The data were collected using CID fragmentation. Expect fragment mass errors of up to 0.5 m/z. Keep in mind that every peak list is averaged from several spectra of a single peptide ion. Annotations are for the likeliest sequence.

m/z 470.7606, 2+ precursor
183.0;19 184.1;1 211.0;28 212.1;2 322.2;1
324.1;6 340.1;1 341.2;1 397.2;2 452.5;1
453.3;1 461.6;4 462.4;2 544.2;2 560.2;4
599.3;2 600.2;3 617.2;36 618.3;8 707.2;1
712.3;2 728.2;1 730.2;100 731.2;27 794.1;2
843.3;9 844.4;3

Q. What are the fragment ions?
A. 397.2 is y3; 560.2 is y4; 617.2 is y5; 730.2 is y6; 843.3 is y7; 211.0 is b2; 324.1 is b3; 544.2 is b5; 599.3 is y5-18; 600.2 is y5-17; 183.0 is a2; 461.6 is parent-18^2+; 618.3 is y5 M+1; 731.2 is y6 M+1; 844.4 is y7 M+1

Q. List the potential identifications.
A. PLIGYYSK (prob. 99%)

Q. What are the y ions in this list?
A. y3, y4, y5, y6 and y7.